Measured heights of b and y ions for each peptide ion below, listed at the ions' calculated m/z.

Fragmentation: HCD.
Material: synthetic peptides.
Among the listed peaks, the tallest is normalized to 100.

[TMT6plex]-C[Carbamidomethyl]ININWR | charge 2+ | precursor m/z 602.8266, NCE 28
175.119 , 100 "y1"
361.198 , 19 "y2"
390.201 , 54 "b1"
475.241 , 6 "y3"
503.285 , 23 "b2"
617.328 , 47 "b3"
702.368 , 18 "y5"
730.412 , 31 "b4"
815.452 , 21 "y6"
844.455 , 59 "b5"
1030.534 , 17 "b6"

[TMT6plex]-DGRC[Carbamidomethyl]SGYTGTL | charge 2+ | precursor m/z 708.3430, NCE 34
132.102 , 31 "y1"
233.150 , 63 "y2"
290.171 , 8 "y3"
345.197 , 87 "b1"
391.219 , 6 "y4"
402.219 , 7 "b2"
403.195 , 20 "b5++"
431.706 , 26 "b6++"
513.237 , 45 "b7++"
558.320 , 8 "b3"
563.761 , 60 "b8++"
592.272 , 89 "b9++"
642.796 , 100 "b10++"
805.382 , 2 "b5"
862.404 , 8 "b6"
1025.467 , 14 "b7"
1071.489 , 69 "y10"
1126.515 , 5 "b8"
1183.536 , 11 "b9"

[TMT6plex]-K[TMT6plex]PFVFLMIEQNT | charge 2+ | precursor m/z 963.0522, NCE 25
234.108 , 7 "y2"
362.167 , 14 "y3"
491.210 , 7 "y4"
587.428 , 31 "b1"
595.889 , 22 "b6++"
604.294 , 4 "y5"
661.409 , 58 "b7++"
717.951 , 73 "b8++"
782.472 , 95 "b9++"
846.502 , 100 "b10++"
903.523 , 65 "b11++"
930.618 , 9 "b4"
1077.686 , 6 "b5"
1190.770 , 12 "b6"
1321.811 , 18 "b7"
1338.676 , 5 "y11"
1434.895 , 24 "b8"
1563.937 , 16 "b9"

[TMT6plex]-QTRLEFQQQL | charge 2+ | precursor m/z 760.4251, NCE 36
132.102 , 5 "y1"
260.160 , 11 "y2"
358.229 , 16 "b1"
388.219 , 5 "y3"
429.256 , 22 "b5++"
459.276 , 4 "b2"
502.790 , 10 "b6++"
516.278 , 2 "y4"
566.819 , 41 "b7++"
615.378 , 8 "b3"
630.849 , 80 "b8++"
663.346 , 2 "y5"
694.878 , 100 "b9++"
857.504 , 20 "b5"
1004.573 , 14 "b6"
1061.574 , 9 "y8"
1132.631 , 34 "b7"
1162.621 , 14 "y9"
1260.690 , 27 "b8"

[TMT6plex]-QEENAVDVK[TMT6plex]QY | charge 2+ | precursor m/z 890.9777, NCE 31
310.140 , 1 "y2"
358.229 , 28 "b1"
487.271 , 23 "b2"
616.314 , 24 "b3"
667.398 , 30 "y3"
730.357 , 24 "b4"
736.411 , 62 "b9++"
766.466 , 79 "y4"
800.441 , 63 "b10++"
801.394 , 33 "b5"
881.493 , 41 "y5"
900.462 , 34 "b6"
980.561 , 19 "y6"
1015.489 , 100 "b7"
1051.599 , 16 "y7"
1114.558 , 28 "b8"
1165.641 , 21 "y8"
1294.684 , 18 "y9"
1423.727 , 22 "y10"
1471.816 , 2 "b9"

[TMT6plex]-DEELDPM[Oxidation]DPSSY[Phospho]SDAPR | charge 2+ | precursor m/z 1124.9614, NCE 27
175.119 , 2 "y1"
272.172 , 7 "y2"
343.209 , 34 "y3"
345.197 , 7 "b1"
458.236 , 1 "y4"
474.240 , 4 "b2"
545.268 , 2 "y5"
603.282 , 7 "b3"
716.366 , 9 "b4"
788.297 , 1 "y6"
831.393 , 100 "b5"
875.329 , 1 "y7"
1059.414 , 63 "y9"
1075.482 , 2 "b7"
1174.441 , 2 "y10"
1190.508 , 37 "b8"
1418.529 , 28 "y12"
1533.556 , 2 "y13"
1906.714 , 2 "b14"

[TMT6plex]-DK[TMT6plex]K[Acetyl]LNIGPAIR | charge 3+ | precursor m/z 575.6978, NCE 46
175.119 , 100 "y1"
288.203 , 10 "y2"
345.197 , 49 "b1"
351.731 , 12 "b2++"
359.240 , 5 "y3"
436.784 , 52 "b3++"
456.293 , 18 "y4"
493.326 , 29 "b4++"
513.314 , 40 "y5"
550.347 , 95 "b5++"
606.889 , 10 "b6++"
626.398 , 18 "y6"
635.400 , 23 "b7++"
690.948 , 5 "y10++"
702.455 , 4 "b2"
740.441 , 21 "y7"
853.525 , 14 "y8"
872.561 , 7 "b3"
1023.631 , 9 "y9"
1099.688 , 5 "b5"

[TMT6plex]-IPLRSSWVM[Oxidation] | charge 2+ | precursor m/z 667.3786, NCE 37
166.053 , 17 "y1"
265.122 , 11 "y2"
343.254 , 100 "b1"
355.250 , 13 "b4++"
398.766 , 5 "b5++"
440.307 , 1 "b2"
442.282 , 11 "b6++"
535.321 , 41 "b7++"
553.391 , 8 "b3"
584.856 , 47 "b8++"
709.492 , 1 "b4"
991.503 , 31 "y8"
1069.636 , 9 "b7"
1168.704 , 2 "b8"

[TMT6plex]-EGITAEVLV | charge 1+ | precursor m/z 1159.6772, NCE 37
231.170 , 3 "y2"
359.213 , 34 "b1"
416.234 , 63 "b2"
529.318 , 51 "b3"
630.366 , 55 "b4"
701.403 , 50 "b5"
830.446 , 100 "b6"
929.514 , 18 "b7"
1042.598 , 5 "b8"

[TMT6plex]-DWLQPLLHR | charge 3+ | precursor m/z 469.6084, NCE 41
175.119 , 38 "y1"
312.178 , 14 "y2"
318.203 , 2 "y5++"
345.197 , 100 "b1"
425.262 , 25 "y3"
531.276 , 95 "b2"
538.346 , 20 "y4"
635.399 , 62 "y5"
644.361 , 33 "b3"
763.457 , 2 "y6"
772.419 , 8 "b4"